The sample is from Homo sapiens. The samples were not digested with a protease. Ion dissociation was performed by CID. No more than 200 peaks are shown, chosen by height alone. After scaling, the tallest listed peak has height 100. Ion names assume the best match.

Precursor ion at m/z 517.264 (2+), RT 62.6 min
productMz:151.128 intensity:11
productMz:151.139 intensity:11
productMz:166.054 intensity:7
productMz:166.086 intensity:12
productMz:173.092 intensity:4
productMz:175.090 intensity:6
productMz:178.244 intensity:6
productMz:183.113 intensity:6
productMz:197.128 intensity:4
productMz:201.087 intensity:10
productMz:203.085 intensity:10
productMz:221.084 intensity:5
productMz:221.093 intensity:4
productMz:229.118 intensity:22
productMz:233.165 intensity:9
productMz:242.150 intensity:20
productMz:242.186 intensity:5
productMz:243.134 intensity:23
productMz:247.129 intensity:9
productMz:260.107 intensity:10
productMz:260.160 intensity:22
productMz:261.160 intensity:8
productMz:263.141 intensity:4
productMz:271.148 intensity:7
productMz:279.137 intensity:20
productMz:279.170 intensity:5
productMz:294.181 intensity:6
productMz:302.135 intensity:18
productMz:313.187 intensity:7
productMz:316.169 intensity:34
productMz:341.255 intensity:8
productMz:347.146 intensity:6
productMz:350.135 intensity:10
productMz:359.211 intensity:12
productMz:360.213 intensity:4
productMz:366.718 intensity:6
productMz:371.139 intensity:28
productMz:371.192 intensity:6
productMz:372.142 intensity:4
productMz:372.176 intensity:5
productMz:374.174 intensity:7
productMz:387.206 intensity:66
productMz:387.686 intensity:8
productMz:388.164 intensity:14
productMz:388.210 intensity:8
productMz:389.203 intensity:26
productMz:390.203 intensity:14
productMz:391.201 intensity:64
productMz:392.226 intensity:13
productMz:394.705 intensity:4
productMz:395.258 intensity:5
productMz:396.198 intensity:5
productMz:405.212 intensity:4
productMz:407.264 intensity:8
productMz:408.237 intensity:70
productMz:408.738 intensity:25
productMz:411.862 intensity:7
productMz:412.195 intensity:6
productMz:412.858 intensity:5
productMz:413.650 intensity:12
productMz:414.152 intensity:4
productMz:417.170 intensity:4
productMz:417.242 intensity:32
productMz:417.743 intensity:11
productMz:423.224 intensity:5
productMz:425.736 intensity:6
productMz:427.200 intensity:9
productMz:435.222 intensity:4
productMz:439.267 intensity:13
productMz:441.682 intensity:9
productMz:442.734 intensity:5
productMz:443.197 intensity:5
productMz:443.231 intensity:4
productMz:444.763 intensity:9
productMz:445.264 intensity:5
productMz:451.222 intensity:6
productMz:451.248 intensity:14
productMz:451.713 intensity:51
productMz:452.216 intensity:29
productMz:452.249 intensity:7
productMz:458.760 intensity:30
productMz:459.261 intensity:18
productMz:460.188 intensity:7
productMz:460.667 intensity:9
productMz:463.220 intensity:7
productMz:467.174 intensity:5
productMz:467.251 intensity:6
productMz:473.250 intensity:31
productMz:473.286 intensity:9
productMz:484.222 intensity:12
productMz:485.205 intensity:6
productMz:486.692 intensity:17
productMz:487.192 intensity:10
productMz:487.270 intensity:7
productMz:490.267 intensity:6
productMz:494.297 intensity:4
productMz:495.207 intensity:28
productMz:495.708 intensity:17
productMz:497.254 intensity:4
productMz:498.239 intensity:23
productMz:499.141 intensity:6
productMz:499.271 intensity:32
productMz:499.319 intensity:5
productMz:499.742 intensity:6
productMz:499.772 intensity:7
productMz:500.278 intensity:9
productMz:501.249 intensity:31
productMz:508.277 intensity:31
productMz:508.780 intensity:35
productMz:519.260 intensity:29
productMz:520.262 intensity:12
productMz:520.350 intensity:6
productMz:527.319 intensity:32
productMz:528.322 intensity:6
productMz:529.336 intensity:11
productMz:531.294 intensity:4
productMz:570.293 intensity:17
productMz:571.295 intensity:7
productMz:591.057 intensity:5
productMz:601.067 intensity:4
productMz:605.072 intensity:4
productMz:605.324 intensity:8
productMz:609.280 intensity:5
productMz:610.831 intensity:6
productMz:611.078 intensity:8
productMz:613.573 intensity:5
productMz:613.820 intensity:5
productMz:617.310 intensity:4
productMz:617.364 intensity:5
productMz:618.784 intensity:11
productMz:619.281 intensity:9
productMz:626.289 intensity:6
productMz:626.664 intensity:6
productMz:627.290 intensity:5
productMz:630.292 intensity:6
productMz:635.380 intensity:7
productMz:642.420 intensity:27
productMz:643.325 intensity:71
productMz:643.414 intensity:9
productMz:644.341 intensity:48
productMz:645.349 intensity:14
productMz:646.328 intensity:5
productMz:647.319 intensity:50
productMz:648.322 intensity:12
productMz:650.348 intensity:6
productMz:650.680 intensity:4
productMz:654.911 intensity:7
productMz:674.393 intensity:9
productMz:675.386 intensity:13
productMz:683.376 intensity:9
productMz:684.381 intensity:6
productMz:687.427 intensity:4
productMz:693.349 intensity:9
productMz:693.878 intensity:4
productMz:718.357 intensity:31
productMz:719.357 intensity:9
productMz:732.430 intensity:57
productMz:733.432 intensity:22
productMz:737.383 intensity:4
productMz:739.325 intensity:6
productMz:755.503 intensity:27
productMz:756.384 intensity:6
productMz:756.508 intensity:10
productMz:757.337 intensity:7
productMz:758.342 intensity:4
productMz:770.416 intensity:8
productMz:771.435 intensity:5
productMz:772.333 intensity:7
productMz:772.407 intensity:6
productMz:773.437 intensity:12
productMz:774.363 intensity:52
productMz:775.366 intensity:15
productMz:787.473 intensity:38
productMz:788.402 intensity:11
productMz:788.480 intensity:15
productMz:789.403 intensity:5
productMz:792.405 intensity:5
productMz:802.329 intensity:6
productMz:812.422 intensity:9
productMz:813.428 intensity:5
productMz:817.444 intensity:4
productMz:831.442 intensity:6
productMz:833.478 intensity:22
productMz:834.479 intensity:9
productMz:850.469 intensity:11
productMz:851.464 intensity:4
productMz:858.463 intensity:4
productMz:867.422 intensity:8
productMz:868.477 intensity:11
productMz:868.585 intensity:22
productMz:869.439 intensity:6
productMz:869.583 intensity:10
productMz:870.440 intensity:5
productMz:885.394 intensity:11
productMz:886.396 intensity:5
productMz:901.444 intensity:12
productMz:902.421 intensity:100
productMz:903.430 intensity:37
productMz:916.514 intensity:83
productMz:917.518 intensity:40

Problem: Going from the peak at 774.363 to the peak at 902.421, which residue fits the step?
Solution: For a gap of 128.058, the match is glutamine (Q), with residue mass 128.059.

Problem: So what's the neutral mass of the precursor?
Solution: The calculation (m/z − 1.00728) × 2 returns 1032.513 Da.

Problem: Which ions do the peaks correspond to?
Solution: [(260.160, "y2"), (391.201, "y3"), (519.260, "y4"), (647.319, "y5"), (718.357, "y6"), (831.442, "y7"), (203.085, "b2"), (316.169, "b3"), (387.206, "b4"), (643.325, "b6"), (774.363, "b7"), (902.421, "b8"), (242.150, "y2-H2O"), (243.134, "y2-NH3"), (374.174, "y3-NH3"), (501.249, "y4-H2O"), (630.292, "y5-NH3"), (497.254, "b5-H2O"), (498.239, "b5-NH3"), (757.337, "b7-NH3"), (885.394, "b8-NH3"), (175.090, "a2"), (359.211, "a4"), (313.187, "int(LAQ)"), (388.164, "int(QQM)"), (360.213, "a4+i"), (388.210, "b4+i"), (520.262, "y4+i"), (648.322, "y5+i"), (719.357, "y6+i"), (758.342, "b7-NH3+i"), (775.366, "b7+i"), (886.396, "b8-NH3+i"), (903.430, "b8+i")]

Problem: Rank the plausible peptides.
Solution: AMLAQQMQL - very high, 99%
Likely interfering peptide: AETPDIKLF [z=2] - y1 166.086, b2 201.087, y2 279.170, b3 302.135, y3 407.264, y4 520.350, y5 635.380, y6 732.430, y7 833.478, b8 868.477